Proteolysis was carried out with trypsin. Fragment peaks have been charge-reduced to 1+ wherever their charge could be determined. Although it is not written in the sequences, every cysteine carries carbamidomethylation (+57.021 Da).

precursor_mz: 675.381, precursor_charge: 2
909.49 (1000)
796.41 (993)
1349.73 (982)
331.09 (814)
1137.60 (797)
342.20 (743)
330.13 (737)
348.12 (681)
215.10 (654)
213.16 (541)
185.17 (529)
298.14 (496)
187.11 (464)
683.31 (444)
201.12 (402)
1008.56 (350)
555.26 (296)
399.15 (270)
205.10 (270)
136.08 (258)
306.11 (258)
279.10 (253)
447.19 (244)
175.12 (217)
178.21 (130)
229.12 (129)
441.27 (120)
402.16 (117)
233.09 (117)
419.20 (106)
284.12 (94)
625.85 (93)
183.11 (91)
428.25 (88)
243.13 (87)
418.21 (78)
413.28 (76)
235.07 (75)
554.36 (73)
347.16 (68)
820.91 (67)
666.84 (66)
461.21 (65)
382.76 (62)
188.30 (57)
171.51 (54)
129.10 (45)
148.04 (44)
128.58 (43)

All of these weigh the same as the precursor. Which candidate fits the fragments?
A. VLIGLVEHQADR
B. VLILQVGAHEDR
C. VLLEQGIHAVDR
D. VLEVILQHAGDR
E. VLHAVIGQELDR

D: VLEVILQHAGDR. Totals of matched b and y ions: 4 for A, 4 for B, 4 for C, 14 for D and 4 for E.

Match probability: 0.99
Annotation: 175.12: y1 | 347.16: y3 | 418.21: y4 | 555.26: y5 | 683.31: y6 | 796.41: y7 | 909.49: y8 | 1008.56: y9 | 1137.60: y10 | 625.85: y11++ | 213.16: b2 | 342.20: b3 | 441.27: b4 | 554.36: b5 | 185.17: a2 | 413.28: a4 | 201.12: internal EV-CO | 229.12: internal EV | 243.13: internal LE